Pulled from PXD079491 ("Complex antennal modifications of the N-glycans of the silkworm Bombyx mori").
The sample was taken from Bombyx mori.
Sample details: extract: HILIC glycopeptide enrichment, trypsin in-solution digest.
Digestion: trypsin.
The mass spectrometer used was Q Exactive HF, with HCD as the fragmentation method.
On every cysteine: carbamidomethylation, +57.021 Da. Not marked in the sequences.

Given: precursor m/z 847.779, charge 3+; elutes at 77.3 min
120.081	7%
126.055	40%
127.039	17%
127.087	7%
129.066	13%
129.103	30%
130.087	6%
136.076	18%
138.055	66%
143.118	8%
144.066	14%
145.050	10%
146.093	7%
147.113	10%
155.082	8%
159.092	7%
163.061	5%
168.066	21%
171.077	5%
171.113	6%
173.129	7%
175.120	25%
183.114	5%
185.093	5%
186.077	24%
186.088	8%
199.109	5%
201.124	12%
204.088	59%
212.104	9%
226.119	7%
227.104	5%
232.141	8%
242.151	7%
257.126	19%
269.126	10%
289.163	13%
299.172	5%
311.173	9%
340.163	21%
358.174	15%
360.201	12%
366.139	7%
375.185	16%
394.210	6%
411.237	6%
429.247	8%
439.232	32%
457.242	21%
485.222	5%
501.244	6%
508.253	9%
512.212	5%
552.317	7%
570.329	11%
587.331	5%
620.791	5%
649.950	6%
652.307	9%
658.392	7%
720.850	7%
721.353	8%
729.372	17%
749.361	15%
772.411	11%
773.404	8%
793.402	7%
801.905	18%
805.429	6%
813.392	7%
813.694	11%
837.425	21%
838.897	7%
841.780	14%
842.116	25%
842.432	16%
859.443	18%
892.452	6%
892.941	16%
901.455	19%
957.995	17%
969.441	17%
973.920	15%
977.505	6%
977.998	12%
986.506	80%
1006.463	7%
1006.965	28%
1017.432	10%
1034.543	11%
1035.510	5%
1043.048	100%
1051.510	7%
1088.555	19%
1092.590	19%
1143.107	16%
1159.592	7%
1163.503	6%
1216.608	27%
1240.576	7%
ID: AGQTVIGLQAGSNKGATQSGQNLGAGR [0.99]
Elemental formula: C103H177N37O38
Calculated monoisotopic mass: 2540.3055 Da
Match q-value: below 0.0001
Taxon: Bombyx mori
Observed mass: 2540.315 Da
Order not shown by the fragments: A1-G2, G11-K14, T17-Q18, G20-Q21, N22-L23, G24-A25
Labelled peaks: {"b2": 129.066, "internal IG-CO": 143.118, "internal IG": 171.113, "internal TV-CO": 173.129, "y1": 175.120, "internal TV-H2O": 183.114, "internal GQ": 186.088, "internal TV": 201.124, "y2": 232.141, "internal LQ": 242.151, "b3": 257.126, "internal GLQ": 299.172, "b4-H2O": 340.163, "b4": 358.174, "y4": 360.201, "a5": 429.247, "b5-H2O": 439.232, "b5": 457.242, "b6-H2O": 552.317, "b6": 570.329, "y6": 587.331, "y8": 772.411, "y17^2+": 801.905, "y18^2+": 837.425, "precursor-H2O^3+": 841.780, "precursor-H2O^3+ iso1": 842.116, "y9": 859.443, "y19-H2O^2+": 892.452, "y19-NH3^2+": 892.941, "y19^2+": 901.455, "y20^2+": 957.995, "y21-H2O^2+": 977.505, "b21^2+": 977.998, "y21^2+": 986.506, "y22-NH3^2+": 1034.543, "y22^2+": 1043.048, "y11": 1088.555, "y23^2+": 1092.590, "y24^2+": 1143.107, "y12": 1159.592, "y13": 1216.608}